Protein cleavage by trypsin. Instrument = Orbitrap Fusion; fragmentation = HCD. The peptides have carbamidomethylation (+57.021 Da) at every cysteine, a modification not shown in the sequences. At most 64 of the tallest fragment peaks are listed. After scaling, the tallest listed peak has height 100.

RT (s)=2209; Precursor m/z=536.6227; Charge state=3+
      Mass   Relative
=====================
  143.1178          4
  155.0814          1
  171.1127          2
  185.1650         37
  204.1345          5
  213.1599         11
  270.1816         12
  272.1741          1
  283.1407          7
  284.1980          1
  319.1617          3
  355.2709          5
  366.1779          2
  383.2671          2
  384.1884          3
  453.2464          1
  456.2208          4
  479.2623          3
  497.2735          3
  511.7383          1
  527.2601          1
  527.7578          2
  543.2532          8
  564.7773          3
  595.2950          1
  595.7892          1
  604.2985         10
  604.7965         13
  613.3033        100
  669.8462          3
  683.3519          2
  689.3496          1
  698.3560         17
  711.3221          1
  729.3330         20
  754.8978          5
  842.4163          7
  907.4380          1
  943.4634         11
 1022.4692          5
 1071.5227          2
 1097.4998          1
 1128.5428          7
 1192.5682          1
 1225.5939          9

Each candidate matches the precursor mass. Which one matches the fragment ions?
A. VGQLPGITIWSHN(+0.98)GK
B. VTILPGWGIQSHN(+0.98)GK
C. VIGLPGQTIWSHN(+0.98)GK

C fits best. b and y ions matched: 8 for A, 5 for B and 18 for C.

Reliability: 99%
Explained peaks: 204.13 -> y2; 319.16 -> y3; 456.22 -> y4; 543.25 -> y5; 729.33 -> y6; 842.42 -> y7; 943.46 -> y8; 1071.52 -> y9; 1128.54 -> y10; 564.78 -> y10++; 1225.59 -> y11; 613.30 -> y11++; 669.85 -> y12++; 698.36 -> y13++; 754.90 -> y14++; 213.16 -> b2; 270.18 -> b3; 383.27 -> b4; 711.32 -> y6-H2O; 527.26 -> y9-H2O++; 527.76 -> y9-NH3++; 604.30 -> y11-H2O++; 689.35 -> y13-H2O++; 185.17 -> a2; 355.27 -> a4; 143.12 -> internal IG-CO; 155.08 -> internal PG; 171.11 -> internal IG; 283.14 -> internal PGQ; 284.20 -> internal IGL; 384.19 -> internal PGQT; 497.27 -> internal PGQTI; 683.35 -> internal PGQTIW; 604.80 -> y11-H2O++ isotope